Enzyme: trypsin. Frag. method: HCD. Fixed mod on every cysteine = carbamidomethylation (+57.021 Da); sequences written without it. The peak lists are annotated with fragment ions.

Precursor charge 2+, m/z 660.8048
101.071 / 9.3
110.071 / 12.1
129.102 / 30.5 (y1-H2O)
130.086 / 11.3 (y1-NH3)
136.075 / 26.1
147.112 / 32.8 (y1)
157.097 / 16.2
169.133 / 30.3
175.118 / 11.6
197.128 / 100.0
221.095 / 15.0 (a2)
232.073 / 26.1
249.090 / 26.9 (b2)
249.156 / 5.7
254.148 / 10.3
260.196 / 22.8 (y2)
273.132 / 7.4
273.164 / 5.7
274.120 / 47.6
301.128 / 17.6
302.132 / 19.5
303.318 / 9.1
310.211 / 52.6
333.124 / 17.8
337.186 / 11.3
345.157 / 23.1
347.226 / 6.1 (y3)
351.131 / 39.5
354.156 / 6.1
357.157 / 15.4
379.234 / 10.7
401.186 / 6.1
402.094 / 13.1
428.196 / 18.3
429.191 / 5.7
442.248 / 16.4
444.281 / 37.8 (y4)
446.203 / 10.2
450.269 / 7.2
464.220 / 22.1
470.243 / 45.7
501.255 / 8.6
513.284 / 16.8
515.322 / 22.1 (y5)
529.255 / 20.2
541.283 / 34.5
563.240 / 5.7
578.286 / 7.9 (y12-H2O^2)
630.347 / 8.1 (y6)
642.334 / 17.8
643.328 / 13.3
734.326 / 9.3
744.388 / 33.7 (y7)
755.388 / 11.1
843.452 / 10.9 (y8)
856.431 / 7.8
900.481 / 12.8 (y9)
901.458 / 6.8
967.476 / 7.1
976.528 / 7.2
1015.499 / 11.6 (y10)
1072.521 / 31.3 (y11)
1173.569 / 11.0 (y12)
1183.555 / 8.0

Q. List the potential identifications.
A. M[Oxidation]TGDGVNDAPSLK - 99%

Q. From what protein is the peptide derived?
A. Plasma membrane ATPase 1 (PMA1, P28877, Candida albicans), residues 608 to 620 (shared; other genes: 1).

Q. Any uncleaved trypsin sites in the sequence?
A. There are none.